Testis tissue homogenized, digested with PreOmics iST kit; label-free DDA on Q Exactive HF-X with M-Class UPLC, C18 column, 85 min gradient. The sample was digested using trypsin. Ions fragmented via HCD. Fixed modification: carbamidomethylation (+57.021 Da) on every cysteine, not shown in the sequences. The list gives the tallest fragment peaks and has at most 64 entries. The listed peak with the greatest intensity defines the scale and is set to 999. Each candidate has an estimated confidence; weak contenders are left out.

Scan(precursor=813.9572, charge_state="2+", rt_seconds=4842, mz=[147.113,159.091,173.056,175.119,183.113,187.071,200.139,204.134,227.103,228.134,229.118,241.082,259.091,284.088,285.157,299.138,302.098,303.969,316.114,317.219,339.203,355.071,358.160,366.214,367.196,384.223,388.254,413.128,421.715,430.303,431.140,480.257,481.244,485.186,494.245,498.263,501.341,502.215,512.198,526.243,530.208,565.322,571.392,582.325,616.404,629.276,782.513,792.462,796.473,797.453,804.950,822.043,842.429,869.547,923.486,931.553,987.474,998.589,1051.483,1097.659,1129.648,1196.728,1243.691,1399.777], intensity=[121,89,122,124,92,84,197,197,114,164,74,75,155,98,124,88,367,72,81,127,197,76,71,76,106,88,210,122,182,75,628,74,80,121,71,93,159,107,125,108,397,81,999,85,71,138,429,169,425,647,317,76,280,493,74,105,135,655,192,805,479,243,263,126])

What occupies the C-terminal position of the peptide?
It is lysine (K).

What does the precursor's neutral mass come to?
The value is 1625.900 Da, the product of (m/z − 1.00728) and 2.

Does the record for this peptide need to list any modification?
The answer is no.

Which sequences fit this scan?
QVGVNPTSIDSVIIGK - 0.98

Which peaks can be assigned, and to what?
y11 = 1129.648 | precursor-18(2+) = 804.950 | y12 = 1243.691 | a2 = 200.139 | y2 = 204.134 | b2 = 228.134 | y3 = 317.219 | y14 = 1399.777 | b3 = 285.157 | y1 = 147.113 | b4-17 = 367.196 | y9 = 931.553 | b5 = 498.263 | b4 = 384.223 | y11(2+) = 565.322 | b5-17 = 481.244 | b4-18 = 366.214 | y4 = 430.303 | b5-18 = 480.257 | y6 = 616.404
Probably co-isolated: DGEEVVESPALLLQK/2 at m/z 813.93, with b2 = 173.056 | b3 = 302.098 | y3 = 388.254 | b4 = 431.140 | y4 = 501.341 | b5 = 530.208 | b6 = 629.276 | y7 = 782.513 | y8 = 869.547 | y9 = 998.589 | y10 = 1097.659 | y11 = 1196.728